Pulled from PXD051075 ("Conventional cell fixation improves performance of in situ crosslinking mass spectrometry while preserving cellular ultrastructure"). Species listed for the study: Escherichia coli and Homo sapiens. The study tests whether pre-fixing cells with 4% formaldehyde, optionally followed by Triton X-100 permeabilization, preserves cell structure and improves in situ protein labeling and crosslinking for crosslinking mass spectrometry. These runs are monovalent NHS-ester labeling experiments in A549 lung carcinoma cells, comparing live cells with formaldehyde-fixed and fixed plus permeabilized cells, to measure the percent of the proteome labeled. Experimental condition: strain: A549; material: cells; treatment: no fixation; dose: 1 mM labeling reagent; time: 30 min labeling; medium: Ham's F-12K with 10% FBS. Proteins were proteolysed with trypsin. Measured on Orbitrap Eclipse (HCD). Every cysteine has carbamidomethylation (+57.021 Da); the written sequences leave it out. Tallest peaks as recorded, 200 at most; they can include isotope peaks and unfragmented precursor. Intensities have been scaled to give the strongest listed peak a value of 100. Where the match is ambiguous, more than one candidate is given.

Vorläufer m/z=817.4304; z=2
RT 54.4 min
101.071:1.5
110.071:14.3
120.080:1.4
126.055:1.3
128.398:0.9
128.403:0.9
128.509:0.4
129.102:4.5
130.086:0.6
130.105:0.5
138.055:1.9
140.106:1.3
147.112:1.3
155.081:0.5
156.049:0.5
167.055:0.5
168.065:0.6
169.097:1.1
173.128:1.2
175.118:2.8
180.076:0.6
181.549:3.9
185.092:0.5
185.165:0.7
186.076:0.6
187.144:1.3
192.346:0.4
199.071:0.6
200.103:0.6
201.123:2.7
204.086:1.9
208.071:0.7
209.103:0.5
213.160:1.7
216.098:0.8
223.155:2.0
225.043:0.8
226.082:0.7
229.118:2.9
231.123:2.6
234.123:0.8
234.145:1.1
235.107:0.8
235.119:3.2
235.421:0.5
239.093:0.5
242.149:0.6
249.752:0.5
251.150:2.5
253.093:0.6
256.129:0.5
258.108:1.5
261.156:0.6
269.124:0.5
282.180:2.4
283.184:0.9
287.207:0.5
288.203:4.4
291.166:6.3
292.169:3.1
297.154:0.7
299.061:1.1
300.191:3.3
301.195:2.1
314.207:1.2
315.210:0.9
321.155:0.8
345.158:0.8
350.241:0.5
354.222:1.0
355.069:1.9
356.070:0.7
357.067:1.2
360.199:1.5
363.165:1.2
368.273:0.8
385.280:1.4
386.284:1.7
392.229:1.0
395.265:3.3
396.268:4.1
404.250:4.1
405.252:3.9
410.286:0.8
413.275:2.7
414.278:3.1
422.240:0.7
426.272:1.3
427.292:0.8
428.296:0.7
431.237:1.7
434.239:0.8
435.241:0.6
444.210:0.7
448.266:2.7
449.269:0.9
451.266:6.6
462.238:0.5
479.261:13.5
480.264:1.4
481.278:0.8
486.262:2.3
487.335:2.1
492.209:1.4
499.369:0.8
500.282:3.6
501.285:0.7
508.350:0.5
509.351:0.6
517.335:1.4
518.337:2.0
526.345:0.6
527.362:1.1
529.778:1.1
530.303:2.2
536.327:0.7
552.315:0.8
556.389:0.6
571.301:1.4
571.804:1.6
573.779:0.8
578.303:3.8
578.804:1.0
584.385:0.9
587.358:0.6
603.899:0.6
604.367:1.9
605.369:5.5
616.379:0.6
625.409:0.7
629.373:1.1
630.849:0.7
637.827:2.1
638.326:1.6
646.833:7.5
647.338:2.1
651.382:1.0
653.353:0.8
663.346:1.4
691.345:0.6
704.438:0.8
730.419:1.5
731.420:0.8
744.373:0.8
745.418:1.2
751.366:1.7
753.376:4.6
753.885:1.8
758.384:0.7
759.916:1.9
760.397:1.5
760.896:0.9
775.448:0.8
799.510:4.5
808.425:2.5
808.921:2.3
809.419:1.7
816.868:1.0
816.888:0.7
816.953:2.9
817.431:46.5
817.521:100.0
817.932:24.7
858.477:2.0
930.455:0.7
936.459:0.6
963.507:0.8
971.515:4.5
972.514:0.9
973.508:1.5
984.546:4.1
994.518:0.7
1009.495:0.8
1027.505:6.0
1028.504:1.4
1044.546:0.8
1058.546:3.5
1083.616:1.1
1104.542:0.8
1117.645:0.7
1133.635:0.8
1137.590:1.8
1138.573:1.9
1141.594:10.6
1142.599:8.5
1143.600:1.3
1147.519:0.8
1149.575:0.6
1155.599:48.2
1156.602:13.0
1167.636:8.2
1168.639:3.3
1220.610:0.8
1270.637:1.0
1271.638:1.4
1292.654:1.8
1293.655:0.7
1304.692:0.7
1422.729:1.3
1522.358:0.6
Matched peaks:
m/z 110.071: Imm-H
m/z 129.102: y1-H2O
m/z 130.086: y1-NH3
m/z 130.105: y1-H2O M+1
m/z 147.112: y1
m/z 185.092: int(PS)
m/z 201.123: a2
m/z 223.155: int(LH-CO)
m/z 229.118: b2
m/z 235.119: int(HP)
m/z 251.150: int(LH)
m/z 314.207: a3
m/z 451.266: a4
m/z 479.261: b4
m/z 480.264: b4 M+1
m/z 486.262: y7++
m/z 487.335: y3
m/z 529.778: y8++
m/z 578.303: y9++
m/z 578.804: y9++ M+1
m/z 616.379: y4
m/z 637.827: y10-H2O++
m/z 638.326: y10-H2O++ M+1
m/z 646.833: y10++
m/z 647.338: y10++ M+1
m/z 663.346: b6
m/z 744.373: b12++
m/z 745.418: y5
m/z 759.916: y12++
m/z 760.397: b7
m/z 808.425: p-H2O++
m/z 808.921: p-H2O++ M+1
m/z 809.419: p-H2O++ M+2
m/z 817.431: p++
m/z 817.932: p++ M+1
m/z 971.515: y7
m/z 972.514: y7 M+1
m/z 1058.546: y8
m/z 1137.590: y9-H2O
m/z 1138.573: y9-NH3
m/z 1147.519: b10
m/z 1155.599: y9
m/z 1156.602: y9 M+1
m/z 1292.654: y10
m/z 1293.655: y10 M+1
Interpretation: DLLHPSPEEEK[+56.0262]RK (fairly high)
PTMs: propionylation on K11; Molecular formula: C71H116N20O24; Theoretical neutral mass: 1632.8471 Da; Explained intensity: 42%; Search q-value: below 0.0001; Taxon: Homo sapiens; Neutral mass: 1632.846 Da; Stretches of unproven order: K11-R12